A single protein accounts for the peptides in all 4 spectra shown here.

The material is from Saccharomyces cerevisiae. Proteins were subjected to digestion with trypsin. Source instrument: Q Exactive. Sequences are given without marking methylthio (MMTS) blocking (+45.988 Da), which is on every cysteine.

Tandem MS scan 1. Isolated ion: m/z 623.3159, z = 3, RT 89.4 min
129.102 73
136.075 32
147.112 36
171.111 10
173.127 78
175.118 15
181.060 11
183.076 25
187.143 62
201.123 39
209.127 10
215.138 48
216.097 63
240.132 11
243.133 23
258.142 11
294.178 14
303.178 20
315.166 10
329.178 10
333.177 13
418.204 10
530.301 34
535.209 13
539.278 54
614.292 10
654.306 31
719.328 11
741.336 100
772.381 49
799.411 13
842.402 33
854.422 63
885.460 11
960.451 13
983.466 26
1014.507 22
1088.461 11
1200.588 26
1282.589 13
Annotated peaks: 129.102 -> y1-H2O, 147.112 -> y1, 173.127 -> int(LS-CO), 201.123 -> int(LS), 215.138 -> int(LE-CO), 216.097 -> b2, 240.132 -> int(EK-H2O), 243.133 -> int(LE), 258.142 -> int(EK), 294.178 -> y2, 315.166 -> int(EKG), 329.178 -> b3, 539.278 -> y5, 654.306 -> y6, 741.336 -> y7, 772.381 -> b7, 854.422 -> y8, 885.460 -> b8, 983.466 -> y9, 1014.507 -> b9
Putative peptide: SQLEKGEIELSDGSTFK (prob. 0.99)

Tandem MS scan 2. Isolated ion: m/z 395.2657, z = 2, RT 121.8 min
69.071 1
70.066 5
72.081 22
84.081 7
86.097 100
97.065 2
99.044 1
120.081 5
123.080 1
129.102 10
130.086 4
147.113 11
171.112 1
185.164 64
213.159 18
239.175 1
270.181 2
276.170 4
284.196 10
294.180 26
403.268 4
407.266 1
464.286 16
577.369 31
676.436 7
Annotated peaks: 72.081 -> V immonium, 84.081 -> K-NH3 immonium, 86.097 -> L/I immonium, 120.081 -> F immonium, 129.102 -> y1-H2O, 130.086 -> y1-NH3, 147.113 -> y1, 171.112 -> int(IG), 185.164 -> a2, 213.159 -> b2, 270.181 -> int(VIG), 276.170 -> y2-H2O, 284.196 -> int(IGI), 294.180 -> y2, 407.266 -> y3, 464.286 -> y4, 577.369 -> y5, 676.436 -> y6
Putative peptide: LVIGIFK (prob. 0.99)

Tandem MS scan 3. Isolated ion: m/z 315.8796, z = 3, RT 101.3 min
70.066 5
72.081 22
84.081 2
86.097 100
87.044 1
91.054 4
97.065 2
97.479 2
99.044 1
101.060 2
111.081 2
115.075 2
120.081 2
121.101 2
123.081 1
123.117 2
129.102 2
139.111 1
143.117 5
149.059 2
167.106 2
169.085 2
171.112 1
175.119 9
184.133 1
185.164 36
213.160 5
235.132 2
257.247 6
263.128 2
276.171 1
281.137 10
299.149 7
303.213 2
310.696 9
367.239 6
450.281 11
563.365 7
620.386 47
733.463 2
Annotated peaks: 72.081 -> V immonium, 84.081 -> K-NH3 immonium, 86.097 -> L/I immonium, 120.081 -> F immonium, 143.117 -> int(IG-CO), 171.112 -> int(IG), 175.119 -> y1, 185.164 -> a2, 213.160 -> b2, 276.171 -> int(FK), 303.213 -> y2, 310.696 -> y5++, 367.239 -> y6++, 450.281 -> y3, 563.365 -> y4, 620.386 -> y5, 733.463 -> y6
Putative peptide: LVIGIFKR (prob. 0.99)

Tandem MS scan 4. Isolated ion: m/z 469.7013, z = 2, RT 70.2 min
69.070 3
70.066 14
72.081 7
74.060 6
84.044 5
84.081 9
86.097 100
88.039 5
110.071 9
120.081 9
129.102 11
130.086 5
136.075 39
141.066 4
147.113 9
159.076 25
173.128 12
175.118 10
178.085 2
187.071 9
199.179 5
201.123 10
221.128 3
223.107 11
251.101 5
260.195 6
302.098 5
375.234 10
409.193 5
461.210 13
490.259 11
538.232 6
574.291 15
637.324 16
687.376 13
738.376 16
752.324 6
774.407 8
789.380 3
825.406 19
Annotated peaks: 72.081 -> V immonium, 84.044 -> E-H2O immonium, 84.081 -> K-NH3 immonium, 86.097 -> L/I immonium, 88.039 -> a1, 129.102 -> y1-H2O, 130.086 -> y1-NH3, 147.113 -> y1, 159.076 -> a2, 187.071 -> b2, 260.195 -> y2, 302.098 -> b3, 409.193 -> y3, 538.232 -> y4, 752.324 -> y6
Putative peptide: DADVECIK (prob. 0.99)
Likely interfering peptide: ISTFDVTR, charge 2, m/z 469.75; its peaks: 175.118 -> y1, 201.123 -> b2, 375.234 -> y3, 490.259 -> y4, 637.324 -> y5, 738.376 -> y6, 825.406 -> y7

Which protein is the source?
Nucleoporin NUP192 (NUP192, P47054).